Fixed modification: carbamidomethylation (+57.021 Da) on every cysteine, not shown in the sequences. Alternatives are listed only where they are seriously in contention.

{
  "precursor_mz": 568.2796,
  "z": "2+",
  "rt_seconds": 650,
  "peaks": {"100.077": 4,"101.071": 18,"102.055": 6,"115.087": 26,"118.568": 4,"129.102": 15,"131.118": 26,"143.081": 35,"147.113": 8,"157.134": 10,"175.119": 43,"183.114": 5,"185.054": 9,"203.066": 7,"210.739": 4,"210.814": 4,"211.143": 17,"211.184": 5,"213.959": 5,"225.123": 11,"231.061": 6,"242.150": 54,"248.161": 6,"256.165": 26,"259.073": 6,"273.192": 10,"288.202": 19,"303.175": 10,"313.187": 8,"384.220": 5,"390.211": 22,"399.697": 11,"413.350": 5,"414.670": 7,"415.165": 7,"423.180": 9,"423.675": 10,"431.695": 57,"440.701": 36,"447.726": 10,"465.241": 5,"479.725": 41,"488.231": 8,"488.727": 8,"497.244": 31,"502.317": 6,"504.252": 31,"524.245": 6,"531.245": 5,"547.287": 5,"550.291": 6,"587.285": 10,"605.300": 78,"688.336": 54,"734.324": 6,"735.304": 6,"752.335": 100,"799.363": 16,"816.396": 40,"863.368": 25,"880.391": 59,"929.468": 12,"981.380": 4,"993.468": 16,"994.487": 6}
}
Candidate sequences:
1) AALQM[Oxidation]TNSQR (prob. 0.99)
Calculated mass: 1134.5452 Da
Precursor mass error: -0.4 ppm
Intensity explained: 70%
Observed mass: 1134.545 Da
Interpreted peaks:
m/z 101.071: immonium Q
m/z 115.087: a2
m/z 143.081: b2
m/z 175.119: y1
m/z 242.150: internal LQ
m/z 256.165: b3
m/z 303.175: y2
m/z 313.187: internal ALQ
m/z 384.220: b4
m/z 390.211: y3
m/z 431.695: y7-H2O 2+
m/z 440.701: y7 2+
m/z 465.241: y8-CH4SO 2+
m/z 488.727: y8-NH3 2+
m/z 497.244: y8 2+
m/z 504.252: y4
m/z 524.245: y9-NH3 2+
m/z 587.285: y5-H2O
m/z 605.300: y5
m/z 688.336: y6-CH4SO
m/z 734.324: y6-H2O
m/z 735.304: y6-NH3
m/z 752.335: y6
m/z 816.396: y7-CH4SO
m/z 863.368: y7-NH3
m/z 880.391: y7
m/z 993.468: y8

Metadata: The sample material stems from Marchantia polymorpha. Protein cleavage by trypsin. Mass spectrometer Q Exactive Plus, fragmentation HCD.